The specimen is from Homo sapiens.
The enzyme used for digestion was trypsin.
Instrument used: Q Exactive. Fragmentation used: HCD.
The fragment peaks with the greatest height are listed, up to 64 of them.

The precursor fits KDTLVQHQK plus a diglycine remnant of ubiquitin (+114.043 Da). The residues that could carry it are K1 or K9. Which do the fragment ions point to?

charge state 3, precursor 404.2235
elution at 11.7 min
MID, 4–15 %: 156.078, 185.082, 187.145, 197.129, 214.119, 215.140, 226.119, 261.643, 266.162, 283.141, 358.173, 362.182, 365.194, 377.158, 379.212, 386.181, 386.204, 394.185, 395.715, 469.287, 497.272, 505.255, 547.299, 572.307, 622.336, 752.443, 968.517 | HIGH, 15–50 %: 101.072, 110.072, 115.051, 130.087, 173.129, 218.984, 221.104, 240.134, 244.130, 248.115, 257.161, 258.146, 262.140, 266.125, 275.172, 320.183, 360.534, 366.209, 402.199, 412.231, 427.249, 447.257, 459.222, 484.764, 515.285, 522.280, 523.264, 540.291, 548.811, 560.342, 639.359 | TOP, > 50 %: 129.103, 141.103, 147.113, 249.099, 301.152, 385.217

K[GG]DTLVQHQK, with K1 as the site. Modification at K1 explains y1 at 147.113, y3 at 412.231 and y5 at 639.359; modification at K9 does not.

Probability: 0.99
Peaks accounted for: immonium Q at 101.072; immonium H at 110.072; y1-18 at 129.103; y1-17 at 130.087; y1 at 147.113; y2-18 at 257.161; y2-17 at 258.146; y2 at 275.172; y5(2+) at 320.183; b2 at 358.173; int. VQH at 365.194; int. QHQ at 394.185; y3 at 412.231; y7(2+) at 427.249; b3 at 459.222; y8(2+) at 484.764; y4-18 at 522.280; y4-17 at 523.264; y4 at 540.291; b4 at 572.307; y5-17 at 622.336; y5 at 639.359; y6 at 752.443; y8 at 968.517